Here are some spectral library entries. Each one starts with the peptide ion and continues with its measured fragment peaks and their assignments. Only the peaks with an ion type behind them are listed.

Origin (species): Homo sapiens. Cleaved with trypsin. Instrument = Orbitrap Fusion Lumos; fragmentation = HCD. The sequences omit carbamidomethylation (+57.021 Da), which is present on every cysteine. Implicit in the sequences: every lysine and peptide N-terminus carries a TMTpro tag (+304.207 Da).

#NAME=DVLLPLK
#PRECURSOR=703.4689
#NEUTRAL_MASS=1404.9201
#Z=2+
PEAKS
661.46: 100 y3
745.48: 68 b4
632.39: 54 b3
420.24: 30 b1
519.31: 26 b2
451.32: 23 y1
774.54: 22 y4
717.48: 9 a4
986.69: 7 y6
887.63: 7 y5
955.62: 6 b6
305.21: 6 intact tag
604.40: 6 a3
491.32: 4 a2
564.41: 4 y2
842.53: 3 b5
694.46: 3 p-H2O++
Conf.: high, 99%

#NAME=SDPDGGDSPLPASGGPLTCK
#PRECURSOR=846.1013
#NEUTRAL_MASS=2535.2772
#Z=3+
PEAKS
507.27: 100 b2
712.40: 80 y3
611.35: 76 y2
451.32: 76 y1
1035.46: 63 b8
1245.59: 54 b10
1017.45: 51 b8-H2O
646.35: 49 y10++
719.35: 46 b4
948.42: 43 b7
922.54: 42 y5
1291.70: 41 y10
1036.58: 34 y7
183.15: 32 int PL-CO
1123.61: 24 y8
461.77: 22 y5++
979.56: 21 y6
1217.60: 21 a10
305.21: 20 intact tag
392.25: 14 b1
211.14: 12 int PL
256.13: 12 int PAS
776.37: 12 b5
825.48: 11 y4
370.17: 11 int PASGG
1007.46: 10 a8
452.77: 9 y5-H2O++
1194.65: 9 y9
Conf.: high, 99%

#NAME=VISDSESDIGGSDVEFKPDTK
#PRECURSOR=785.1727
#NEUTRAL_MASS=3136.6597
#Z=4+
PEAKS
764.45: 100 y4
1137.56: 83 b8
719.43: 49 b4
944.52: 45 y12++
517.37: 37 b2
404.28: 32 b1
552.37: 27 y2
935.50: 21 b6
806.46: 21 b5
672.41: 20 y6++
788.45: 18 b5-H2O
305.21: 18 intact tag
736.93: 17 y7++
598.88: 17 y5++
604.40: 16 b3
916.01: 15 y11++
1250.64: 14 b9
451.32: 12 y1
709.42: 12 int EFK
199.07: 11 int SE-H2O
1022.53: 9 b7
844.48: 9 y9++ iso1
580.38: 9 int FK
382.73: 8 y4++
1119.55: 8 b8-H2O
843.98: 8 y9++
667.39: 7 y3
317.11: 7 int GGSD
887.50: 5 y10++
1307.67: 5 b10
217.08: 5 int SE
376.29: 5 a1
727.93: 5 y7-H2O++
808.49: 5 int VEFK
201.12: 5 int IS
1001.06: 4 y13++
203.07: 4 int SD
419.14: 4 int SDSE
1196.75: 4 y5
917.49: 4 b6-H2O
Conf.: high, 99%